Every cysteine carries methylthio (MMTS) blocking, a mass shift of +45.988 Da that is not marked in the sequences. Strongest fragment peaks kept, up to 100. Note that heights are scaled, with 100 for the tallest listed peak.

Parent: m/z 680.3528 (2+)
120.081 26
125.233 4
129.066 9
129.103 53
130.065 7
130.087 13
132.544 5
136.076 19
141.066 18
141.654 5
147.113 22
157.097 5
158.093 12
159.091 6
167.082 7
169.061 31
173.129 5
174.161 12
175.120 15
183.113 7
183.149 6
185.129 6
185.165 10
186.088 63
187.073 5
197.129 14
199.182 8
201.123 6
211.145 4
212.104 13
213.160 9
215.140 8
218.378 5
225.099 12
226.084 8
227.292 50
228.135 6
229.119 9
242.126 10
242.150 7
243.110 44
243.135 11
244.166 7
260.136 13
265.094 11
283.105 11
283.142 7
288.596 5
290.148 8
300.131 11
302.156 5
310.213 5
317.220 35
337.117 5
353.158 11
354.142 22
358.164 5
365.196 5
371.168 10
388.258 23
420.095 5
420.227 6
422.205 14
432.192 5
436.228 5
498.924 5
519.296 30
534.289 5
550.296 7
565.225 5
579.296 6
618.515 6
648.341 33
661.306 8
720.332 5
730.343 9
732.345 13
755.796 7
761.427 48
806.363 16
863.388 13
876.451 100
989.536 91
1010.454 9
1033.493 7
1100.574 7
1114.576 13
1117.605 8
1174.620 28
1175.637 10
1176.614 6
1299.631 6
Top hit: ANGQLDLEMAGLK, probability 0.99
Modifications: none | Elemental formula: C57H98N16O20S | Mass error: +3.4 ppm | Backbone bonds with an ion: 10 of 12 | Observed mass: 1358.691 Da | Stretches of unproven order: A1-N2, G11-L12
Assigned peaks: 147.11 -> y1+; 317.22 -> y3+; 388.26 -> y4+; 519.30 -> y5+; 648.34 -> y6+; 761.43 -> y7+; 876.45 -> y8+; 989.54 -> y9+; 1117.61 -> y10+; 1174.62 -> y11+; 186.09 -> b2+; 243.11 -> b3+; 371.17 -> b4+; 129.10 -> y1-H2O+; 130.09 -> y1-NH3+; 1100.57 -> y10-NH3+; 550.30 -> y10-H2O++; 579.30 -> y11-NH3++; 169.06 -> b2-NH3+; 225.10 -> b3-H2O+; 226.08 -> b3-NH3+; 353.16 -> b4-H2O+; 354.14 -> b4-NH3+; 158.09 -> a2+; 129.07 -> int AG; 201.12 -> int LD-CO; 215.14 -> int LE-CO; 229.12 -> int LD; 242.15 -> int QL; 243.14 -> int LE; 300.13 -> int NGQ; 358.16 -> int DLE

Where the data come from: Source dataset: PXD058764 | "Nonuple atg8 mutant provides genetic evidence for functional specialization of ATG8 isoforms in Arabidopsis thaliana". Material from Arabidopsis thaliana was analysed. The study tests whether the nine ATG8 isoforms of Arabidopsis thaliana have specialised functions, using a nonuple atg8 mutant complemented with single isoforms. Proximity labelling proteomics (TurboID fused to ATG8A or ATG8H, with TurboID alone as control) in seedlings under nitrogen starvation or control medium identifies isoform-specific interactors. Experimental condition: strain: Col-0; material: seedlings, 7-day-old; extract: streptavidin pull-down of biotinylated proteins, on-bead trypsin digest. Cleavage enzyme: trypsin. Spectra from Orbitrap Exploris 480, fragmentation method HCD.